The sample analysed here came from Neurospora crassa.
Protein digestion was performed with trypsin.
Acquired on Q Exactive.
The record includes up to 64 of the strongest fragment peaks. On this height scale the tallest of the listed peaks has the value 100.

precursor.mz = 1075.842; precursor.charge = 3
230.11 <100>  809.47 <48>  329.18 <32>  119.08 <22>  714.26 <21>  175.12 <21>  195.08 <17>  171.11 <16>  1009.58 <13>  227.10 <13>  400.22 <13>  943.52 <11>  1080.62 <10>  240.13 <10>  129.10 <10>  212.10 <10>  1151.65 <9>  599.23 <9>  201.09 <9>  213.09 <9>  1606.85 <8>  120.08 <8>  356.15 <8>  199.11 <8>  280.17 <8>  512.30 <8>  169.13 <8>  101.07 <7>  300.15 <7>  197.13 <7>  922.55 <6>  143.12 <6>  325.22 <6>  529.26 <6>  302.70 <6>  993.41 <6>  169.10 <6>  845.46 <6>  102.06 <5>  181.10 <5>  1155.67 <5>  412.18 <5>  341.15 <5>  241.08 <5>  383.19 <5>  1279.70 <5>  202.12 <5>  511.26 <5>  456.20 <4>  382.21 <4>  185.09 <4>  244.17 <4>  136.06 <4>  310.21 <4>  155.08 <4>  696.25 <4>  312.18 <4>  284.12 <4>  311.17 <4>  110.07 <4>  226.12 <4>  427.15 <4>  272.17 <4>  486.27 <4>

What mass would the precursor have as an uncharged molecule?
Mass (neutral) 3224.504 Da, computed as (m/z − 1.00728) × 3.

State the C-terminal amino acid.
Arginine, i.e. R.

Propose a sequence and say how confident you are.
TQVAEPEEGADDPVT(ph)PTEQAASLPSLSLHR
Posterior probability: 90%

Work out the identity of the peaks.
immonium Q	101.07
immonium E	102.06
immonium H	110.07
VA-CO internal	143.12
PV-CO internal	169.13
VA internal	171.11
y1	175.12
PT-H2O internal	181.10
PS internal	185.09
PV internal	197.13
PT internal	199.11
AE internal	201.09
a2	202.12
b2-H2O	212.10
b2-NH3	213.09
EP internal	227.10
b2	230.11
VAE internal	300.15
b3-H2O	311.17
y2	312.18
b3	329.18
EPE internal	356.15
b4-H2O	382.21
b4-NH3	383.19
b4	400.22
b5-H2O	511.26
b5	529.26
PEEGAD internal	599.23
y7	809.47
y16-H3PO4 2+	845.46
y8	922.55
y18-H3PO4 2+	943.52
y9	1009.58
y10	1080.62
y11	1151.65
y12	1279.70
y15	1606.85